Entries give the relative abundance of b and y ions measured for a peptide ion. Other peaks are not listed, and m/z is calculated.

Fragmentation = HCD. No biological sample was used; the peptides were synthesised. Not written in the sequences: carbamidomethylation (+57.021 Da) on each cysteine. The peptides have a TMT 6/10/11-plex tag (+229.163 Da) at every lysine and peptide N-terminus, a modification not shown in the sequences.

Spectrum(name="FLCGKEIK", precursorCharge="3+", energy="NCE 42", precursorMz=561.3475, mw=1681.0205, peaks=[
    (376.276,84,"y1"),
    (377.239,100,"b1"),
    (488.334,12,"y4^2+"),
    (489.360,50,"y2"),
    (490.323,43,"b2"),
    (516.845,32,"y5^2+"),
    (532.820,12,"b5^2+"),
    (596.860,58,"y6^2+"),
    (597.341,68,"b6^2+"),
    (618.402,33,"y3"),
    (650.353,23,"b3"),
    (653.402,56,"y7^2+"),
    (707.375,8,"b4"),
    (1032.682,5,"y5")
])

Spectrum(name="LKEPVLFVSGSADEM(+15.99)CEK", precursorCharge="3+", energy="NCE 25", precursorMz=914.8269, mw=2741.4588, peaks=[
    (376.276,50,"y1"),
    (569.884,50,"b6^2+"),
    (643.418,100,"b7^2+"),
    (692.952,100,"b8^2+"),
    (736.468,50,"b9^2+"),
    (808.495,50,"b11^2+"),
    (901.527,25,"b13^2+"),
    (1056.454,25,"y6"),
    (1358.577,50,"y10")
])

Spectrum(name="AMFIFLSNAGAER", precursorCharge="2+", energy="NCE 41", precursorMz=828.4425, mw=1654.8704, peaks=[
    (175.119,90,"y1"),
    (301.207,100,"b1"),
    (304.162,7,"y2"),
    (375.199,6,"y3"),
    (432.248,89,"b2"),
    (503.257,18,"y5"),
    (579.316,100,"b3"),
    (617.300,9,"y6"),
    (692.400,96,"b4"),
    (704.332,22,"y7"),
    (817.416,18,"y8"),
    (839.469,70,"b5"),
    (952.553,16,"b6"),
    (964.485,40,"y9"),
    (1039.585,8,"b7"),
    (1077.569,23,"y10"),
    (1153.628,3,"b8"),
    (1224.637,25,"y11"),
    (1355.678,20,"y12"),
    (1481.766,8,"b12")
])

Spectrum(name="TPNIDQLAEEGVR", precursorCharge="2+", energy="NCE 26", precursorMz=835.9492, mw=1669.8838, peaks=[
    (331.218,100,"b1"),
    (770.425,50,"b5"),
    (901.474,50,"y8"),
    (1340.690,100,"b10")
])

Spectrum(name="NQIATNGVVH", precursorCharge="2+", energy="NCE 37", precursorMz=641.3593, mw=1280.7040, peaks=[
    (156.077,100,"y1"),
    (255.145,30,"y2"),
    (344.213,6,"b1"),
    (354.214,1,"y3"),
    (411.235,4,"y4"),
    (472.272,18,"b2"),
    (585.356,20,"b3"),
    (656.393,23,"b4"),
    (757.441,14,"b5"),
    (871.484,4,"b6"),
    (928.505,17,"b7"),
    (1027.573,9,"b8")
])

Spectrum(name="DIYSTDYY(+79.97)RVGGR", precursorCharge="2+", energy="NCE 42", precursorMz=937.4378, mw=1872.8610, peaks=[
    (175.119,10,"y1"),
    (232.140,3,"y2"),
    (289.162,11,"y3"),
    (345.197,100,"b1"),
    (388.230,9,"y4"),
    (458.281,25,"b2"),
    (475.716,2,"y7^2+"),
    (621.345,14,"b3"),
    (708.377,7,"b4"),
    (743.826,1,"b9^2+"),
    (765.343,1,"y12^2+"),
    (809.424,2,"b5"),
    (924.451,15,"b6"),
    (950.424,3,"y7"),
    (1087.515,3,"b7")
])